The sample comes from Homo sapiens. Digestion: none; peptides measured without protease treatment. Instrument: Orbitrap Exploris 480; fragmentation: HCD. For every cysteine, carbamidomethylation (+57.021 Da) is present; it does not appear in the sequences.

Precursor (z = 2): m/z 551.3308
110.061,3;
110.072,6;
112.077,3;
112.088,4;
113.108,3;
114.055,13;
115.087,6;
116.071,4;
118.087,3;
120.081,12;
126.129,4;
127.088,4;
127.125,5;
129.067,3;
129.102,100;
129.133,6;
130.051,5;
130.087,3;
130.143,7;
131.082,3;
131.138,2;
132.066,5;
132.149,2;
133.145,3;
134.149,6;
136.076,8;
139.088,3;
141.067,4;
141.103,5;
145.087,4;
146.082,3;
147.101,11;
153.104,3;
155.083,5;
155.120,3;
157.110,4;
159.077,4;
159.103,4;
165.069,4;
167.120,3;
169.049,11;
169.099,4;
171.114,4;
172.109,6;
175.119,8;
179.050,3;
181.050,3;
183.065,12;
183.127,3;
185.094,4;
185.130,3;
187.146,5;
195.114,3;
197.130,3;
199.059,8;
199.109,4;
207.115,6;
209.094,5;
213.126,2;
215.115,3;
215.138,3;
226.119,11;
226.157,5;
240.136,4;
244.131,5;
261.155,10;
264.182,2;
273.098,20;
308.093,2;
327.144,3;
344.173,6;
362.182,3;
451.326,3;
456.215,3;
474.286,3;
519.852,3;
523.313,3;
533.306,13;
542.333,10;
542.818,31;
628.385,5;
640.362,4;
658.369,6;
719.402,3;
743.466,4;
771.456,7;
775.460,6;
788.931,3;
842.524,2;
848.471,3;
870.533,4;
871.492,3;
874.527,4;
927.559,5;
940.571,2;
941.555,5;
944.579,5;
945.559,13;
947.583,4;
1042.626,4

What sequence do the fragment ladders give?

The precursor appears at m/z 551.3308 with charge 2+; its neutral mass is 1100.647 Da.

y ladder as read from the C-terminus, with water plus a proton (19.018) as the base:
y1 175.119: +156.101 = R
y 628.385: +453.266 = an open gap
y 775.460: +147.075 = F
y 874.527: +99.067 = V
y 945.559: +71.032 = A
Step from the last y ion to MH+: 156.10 = R

b ladder as read from the N-terminus, with a proton (1.007) as the base:
b 474.286: +473.279 = an open gap
b 658.369: +184.083 = perhaps P + S (order unknown)
b 771.456: +113.087 = L/I
b 870.533: +99.077 = V
b 927.559: +57.026 = G
(MH+ - H2O) less the final b ion: 156.08 = R

The steps fix RAVF[184.083]LVGR, where a mass stands for residues that they leave open. Read L as L or I.

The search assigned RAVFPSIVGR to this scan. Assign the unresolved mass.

184.083 = PS (calculated 184.085)
The whole peptide comes to 1100.645 Da, against 1100.647 measured.

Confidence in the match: firm, 99%
Assignments: 175.119: y1+ | 628.385: y6+ | 775.460: y7+ | 874.527: y8+ | 945.559: y9+ | 474.286: b4+ | 658.369: b6+ | 771.456: b7+ | 870.533: b8+ | 927.559: b9+ | 157.110: y1-H2O+ | 215.115: y2-NH3+ | 640.362: b6-H2O+ | 743.466: a7+ | 542.333: parent-H2O++ | 542.818: parent-NH3++ | 112.088: imm. R-NH3 | 120.081: imm. F